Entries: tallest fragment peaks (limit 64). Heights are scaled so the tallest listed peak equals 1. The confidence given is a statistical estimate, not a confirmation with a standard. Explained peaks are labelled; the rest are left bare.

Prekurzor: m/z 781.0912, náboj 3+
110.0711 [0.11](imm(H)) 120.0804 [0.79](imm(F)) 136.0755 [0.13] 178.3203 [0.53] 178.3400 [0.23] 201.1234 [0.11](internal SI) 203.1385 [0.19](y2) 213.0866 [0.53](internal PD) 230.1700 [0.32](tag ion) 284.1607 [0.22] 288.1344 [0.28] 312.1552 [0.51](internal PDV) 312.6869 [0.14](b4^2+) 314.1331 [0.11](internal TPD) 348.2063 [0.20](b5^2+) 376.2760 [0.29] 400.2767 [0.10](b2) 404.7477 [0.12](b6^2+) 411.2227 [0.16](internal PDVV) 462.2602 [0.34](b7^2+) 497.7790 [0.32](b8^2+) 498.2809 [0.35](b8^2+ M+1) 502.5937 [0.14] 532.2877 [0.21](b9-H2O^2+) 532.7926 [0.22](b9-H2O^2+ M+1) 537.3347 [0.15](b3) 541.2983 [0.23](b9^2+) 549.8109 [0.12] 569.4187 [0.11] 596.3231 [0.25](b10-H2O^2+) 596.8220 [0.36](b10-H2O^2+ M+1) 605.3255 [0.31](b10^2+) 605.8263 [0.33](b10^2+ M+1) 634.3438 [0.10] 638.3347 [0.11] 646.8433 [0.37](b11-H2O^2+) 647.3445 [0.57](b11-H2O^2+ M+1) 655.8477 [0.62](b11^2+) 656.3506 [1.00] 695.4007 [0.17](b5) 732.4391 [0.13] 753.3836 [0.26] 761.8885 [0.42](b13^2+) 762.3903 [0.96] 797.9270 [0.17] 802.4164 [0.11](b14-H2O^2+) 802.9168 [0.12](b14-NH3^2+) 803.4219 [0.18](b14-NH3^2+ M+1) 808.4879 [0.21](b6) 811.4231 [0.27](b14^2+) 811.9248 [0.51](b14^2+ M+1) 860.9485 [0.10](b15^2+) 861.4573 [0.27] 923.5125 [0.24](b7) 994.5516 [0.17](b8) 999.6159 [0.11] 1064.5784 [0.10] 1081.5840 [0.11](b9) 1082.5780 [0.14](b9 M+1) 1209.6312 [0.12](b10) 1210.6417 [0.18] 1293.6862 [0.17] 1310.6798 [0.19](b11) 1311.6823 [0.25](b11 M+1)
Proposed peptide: [+229.1629]-GIHSAIDASQTPDVVFASILA
Confidence: almost certain
Modifications: a TMT 6/10/11-plex tag on the N-terminus; Precursor error: -0.4 ppm; Explained intensity: 67%; Cleavages seen: 14 of 20; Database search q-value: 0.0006; Protein: Adenylate kinase 2, mitochondrial (AK2, P54819); Protein positions: 205-225; Peptide ends: one end was not made by the enzyme

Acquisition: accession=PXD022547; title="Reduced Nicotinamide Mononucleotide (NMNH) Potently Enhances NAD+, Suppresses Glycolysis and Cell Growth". The sample analysed here came from Homo sapiens. Conditions of this sample: material: cultured cells. The protease used was trypsin. The fragmentation method was HCD, and the measurements were made on Orbitrap Fusion Lumos.